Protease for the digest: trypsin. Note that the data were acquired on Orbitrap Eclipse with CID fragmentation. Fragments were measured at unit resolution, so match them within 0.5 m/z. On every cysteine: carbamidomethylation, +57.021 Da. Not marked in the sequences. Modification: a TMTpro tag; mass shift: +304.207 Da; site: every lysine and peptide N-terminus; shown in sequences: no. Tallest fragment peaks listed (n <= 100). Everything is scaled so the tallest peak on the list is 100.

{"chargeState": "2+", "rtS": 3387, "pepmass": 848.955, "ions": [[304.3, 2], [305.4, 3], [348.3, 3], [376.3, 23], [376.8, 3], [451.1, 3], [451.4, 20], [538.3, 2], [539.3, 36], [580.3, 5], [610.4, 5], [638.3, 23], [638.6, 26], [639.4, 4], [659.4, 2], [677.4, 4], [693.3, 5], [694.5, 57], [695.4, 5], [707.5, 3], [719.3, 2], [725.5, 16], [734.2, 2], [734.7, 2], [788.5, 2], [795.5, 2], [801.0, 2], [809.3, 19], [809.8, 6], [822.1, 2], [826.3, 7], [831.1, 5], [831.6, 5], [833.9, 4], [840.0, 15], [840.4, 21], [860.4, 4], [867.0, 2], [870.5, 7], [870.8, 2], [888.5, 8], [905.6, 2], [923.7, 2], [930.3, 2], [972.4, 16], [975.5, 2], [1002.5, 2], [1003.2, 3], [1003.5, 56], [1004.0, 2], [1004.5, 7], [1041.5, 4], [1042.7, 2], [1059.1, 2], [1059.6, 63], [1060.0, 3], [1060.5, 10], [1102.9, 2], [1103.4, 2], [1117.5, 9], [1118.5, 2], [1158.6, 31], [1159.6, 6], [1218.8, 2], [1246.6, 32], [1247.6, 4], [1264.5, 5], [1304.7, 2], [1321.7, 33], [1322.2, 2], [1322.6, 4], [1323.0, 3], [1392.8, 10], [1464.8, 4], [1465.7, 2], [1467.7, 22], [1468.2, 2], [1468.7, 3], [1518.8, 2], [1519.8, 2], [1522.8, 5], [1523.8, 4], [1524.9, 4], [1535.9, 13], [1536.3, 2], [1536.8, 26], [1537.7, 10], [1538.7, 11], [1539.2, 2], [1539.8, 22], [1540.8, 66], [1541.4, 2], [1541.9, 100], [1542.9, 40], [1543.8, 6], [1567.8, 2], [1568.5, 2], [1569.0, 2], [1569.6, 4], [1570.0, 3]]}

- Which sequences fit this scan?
  AYVSYDNEK (prob. 99%)

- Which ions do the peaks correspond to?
  451.4 is y1; 694.5 is y3; 809.3 is y4; 972.4 is y5; 1059.6 is y6; 1158.6 is y7; 1321.7 is y8; 376.3 is b1; 539.3 is b2; 638.6 is b3; 725.5 is b4; 888.5 is b5; 1003.5 is b6; 1117.5 is b7; 1246.6 is b8; 677.4 is y3-NH3; 1041.5 is y6-H2O; 707.5 is b4-H2O; 870.5 is b5-H2O; 348.3 is a1; 610.4 is a3; 840.0 is p-H2O²⁺; 639.4 is b3 M+1; 695.4 is y3 M+1; 1042.7 is y6-H2O M+1; 1118.5 is b7 M+1; 1159.6 is y7 M+1; 1247.6 is b8 M+1